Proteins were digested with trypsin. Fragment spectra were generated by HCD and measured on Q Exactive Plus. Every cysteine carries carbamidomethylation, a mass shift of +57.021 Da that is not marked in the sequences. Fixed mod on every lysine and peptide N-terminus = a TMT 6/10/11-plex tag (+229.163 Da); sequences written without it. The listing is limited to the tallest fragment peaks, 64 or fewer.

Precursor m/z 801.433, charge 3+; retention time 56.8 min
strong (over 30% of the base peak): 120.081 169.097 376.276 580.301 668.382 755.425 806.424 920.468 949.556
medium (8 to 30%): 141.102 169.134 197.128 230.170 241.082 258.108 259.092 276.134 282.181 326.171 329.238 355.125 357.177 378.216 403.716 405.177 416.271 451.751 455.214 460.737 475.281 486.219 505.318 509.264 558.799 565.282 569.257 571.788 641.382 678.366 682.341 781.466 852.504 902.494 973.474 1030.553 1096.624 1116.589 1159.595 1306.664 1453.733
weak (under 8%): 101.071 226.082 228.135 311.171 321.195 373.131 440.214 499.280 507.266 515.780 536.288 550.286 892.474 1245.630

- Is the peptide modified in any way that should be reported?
  Negative.

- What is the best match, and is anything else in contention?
  VSPQNFQEFFPAIYEK
Est. probability: 0.99

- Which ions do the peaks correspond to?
  376.276 → y1
505.318 → y2
668.382 → y3
781.466 → y4
852.504 → y5
949.556 → y6
475.281 → y6++
1096.624 → y7
329.238 → b1
416.271 → b2
641.382 → b4
755.425 → b5
902.494 → b6
1030.553 → b7
1159.595 → b8
1306.664 → b9
1453.733 → b10
141.102 → internal-PA-CO
169.097 → internal-PA
258.108 → internal-QE
276.134 → internal-FQ
282.181 → internal-PAI
405.177 → internal-FQE
101.071 → Q immonium
120.081 → F immonium
230.170 → whole tag